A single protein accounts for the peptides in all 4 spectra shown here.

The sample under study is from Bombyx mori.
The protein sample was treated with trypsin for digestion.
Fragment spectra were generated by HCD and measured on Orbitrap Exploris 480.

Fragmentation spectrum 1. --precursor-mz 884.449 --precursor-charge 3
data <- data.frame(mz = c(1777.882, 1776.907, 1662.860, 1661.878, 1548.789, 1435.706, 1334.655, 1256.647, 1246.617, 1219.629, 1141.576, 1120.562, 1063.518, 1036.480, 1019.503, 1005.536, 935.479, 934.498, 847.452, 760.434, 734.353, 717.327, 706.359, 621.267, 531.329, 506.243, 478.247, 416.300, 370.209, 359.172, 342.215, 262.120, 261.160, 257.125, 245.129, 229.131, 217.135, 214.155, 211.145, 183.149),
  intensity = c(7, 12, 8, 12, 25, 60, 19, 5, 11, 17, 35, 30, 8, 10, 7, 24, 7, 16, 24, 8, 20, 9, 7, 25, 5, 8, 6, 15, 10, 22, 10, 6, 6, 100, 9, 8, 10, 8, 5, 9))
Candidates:
* GAQIPFNFDLITDVDASSSAADIKR (very strong)
Fragment annotation:
183.149,internal IP-CO
211.145,internal IP
217.135,internal PF-CO
229.131,a3
245.129,internal PF
257.125,b3
262.120,internal FN
342.215,a4
359.172,internal PFN
370.209,b4
416.300,y3
506.243,internal PFNF
531.329,y4
621.267,internal PFNFD
734.353,internal PFNFDL
760.434,y7
934.498,y9
1005.536,y10
1019.503,y19²⁺
1120.562,y11
1141.576,y21²⁺
1219.629,y12
1334.655,y13
1435.706,y14
1548.789,y15
1661.878,y16
1776.907,y17

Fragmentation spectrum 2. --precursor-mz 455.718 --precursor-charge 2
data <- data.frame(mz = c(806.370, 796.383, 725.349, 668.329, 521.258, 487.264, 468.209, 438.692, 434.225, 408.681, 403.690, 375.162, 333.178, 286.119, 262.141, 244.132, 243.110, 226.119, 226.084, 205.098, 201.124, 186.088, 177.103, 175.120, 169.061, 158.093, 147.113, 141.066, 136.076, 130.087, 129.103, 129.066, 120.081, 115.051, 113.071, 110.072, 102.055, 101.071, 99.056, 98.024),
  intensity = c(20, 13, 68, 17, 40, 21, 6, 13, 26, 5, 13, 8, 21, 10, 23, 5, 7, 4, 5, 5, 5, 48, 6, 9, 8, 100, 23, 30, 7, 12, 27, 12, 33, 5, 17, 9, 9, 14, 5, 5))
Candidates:
* NAGFSTADK (very strong)
Fragment annotation:
101.071,internal AG-CO
120.081,imm. F
129.066,internal AG
129.103,y1-H2O
130.087,y1-NH3
147.113,y1
158.093,a2
169.061,b2-NH3
177.103,internal GF-CO
186.088,b2
205.098,internal GF
226.084,b3-NH3
243.110,b3
244.132,y2-H2O
262.141,y2
333.178,y3
434.225,y4
521.258,y5
668.329,y6
725.349,y7
796.383,y8

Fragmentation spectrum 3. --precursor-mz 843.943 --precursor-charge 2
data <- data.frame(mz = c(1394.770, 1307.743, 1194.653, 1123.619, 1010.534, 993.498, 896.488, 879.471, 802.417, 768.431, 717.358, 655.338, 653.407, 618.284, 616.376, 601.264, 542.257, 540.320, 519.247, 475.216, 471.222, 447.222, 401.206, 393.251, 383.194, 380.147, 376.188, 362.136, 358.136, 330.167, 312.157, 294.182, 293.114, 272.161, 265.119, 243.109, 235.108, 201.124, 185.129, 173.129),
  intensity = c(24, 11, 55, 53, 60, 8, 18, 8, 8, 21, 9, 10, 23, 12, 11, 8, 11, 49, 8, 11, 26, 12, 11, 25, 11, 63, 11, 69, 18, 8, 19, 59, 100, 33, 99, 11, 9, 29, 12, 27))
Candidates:
* YESLALNQDIFVFK (very strong)
Fragment annotation:
173.129,internal SL-CO
185.129,internal LA
201.124,internal SL
243.109,internal NQ
265.119,a2
272.161,internal SLA
293.114,b2
294.182,y2
312.157,internal ESL-H2O
330.167,internal ESL
358.136,internal NQD
362.136,b3-H2O
376.188,internal DIF
380.147,b3
393.251,y3
401.206,internal ESLA
471.222,internal LNQD
475.216,b4-H2O
540.320,y4
653.407,y5
768.431,y6
879.471,y7-NH3
896.488,y7
993.498,y8-NH3
1010.534,y8
1123.619,y9
1194.653,y10
1307.743,y11
1394.770,y12

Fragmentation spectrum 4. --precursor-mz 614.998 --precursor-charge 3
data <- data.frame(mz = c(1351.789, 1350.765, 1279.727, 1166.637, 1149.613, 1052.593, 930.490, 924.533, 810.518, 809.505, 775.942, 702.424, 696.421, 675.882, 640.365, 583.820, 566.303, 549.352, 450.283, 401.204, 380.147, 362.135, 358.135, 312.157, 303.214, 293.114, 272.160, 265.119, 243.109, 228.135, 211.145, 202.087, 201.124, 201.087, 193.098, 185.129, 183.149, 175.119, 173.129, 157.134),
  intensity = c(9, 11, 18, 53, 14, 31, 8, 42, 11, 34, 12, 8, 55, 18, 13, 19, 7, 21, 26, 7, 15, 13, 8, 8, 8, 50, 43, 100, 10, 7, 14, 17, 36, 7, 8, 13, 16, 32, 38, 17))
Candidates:
* YESLALNQDIFVFKR (very strong)
Fragment annotation:
157.134,internal LA-CO
173.129,internal SL-CO
175.119,y1
185.129,internal LA
201.124,internal SL
228.135,internal LN
243.109,internal NQ
265.119,a2
272.160,internal SLA
293.114,b2
303.214,y2
358.135,internal NQD
362.135,b3-H2O
380.147,b3
401.204,internal ESLA
450.283,y3
549.352,y4
583.820,y9²⁺
640.365,y10²⁺
675.882,y11²⁺
696.421,y5
775.942,y13²⁺
809.505,y6
924.533,y7
1052.593,y8
1149.613,y9-NH3
1166.637,y9
1279.727,y10
1350.765,y11

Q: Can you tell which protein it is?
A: alpha-glucosidase (BmMal1, H9J0L9).

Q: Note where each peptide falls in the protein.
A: GAQIPFNFDLITDVDASSSAADIKR (318-342), NAGFSTADK (445-453), YESLALNQDIFVFK (498-511), YESLALNQDIFVFKR (498-512).

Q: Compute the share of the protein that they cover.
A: In residues: 49 of 579, or 8%.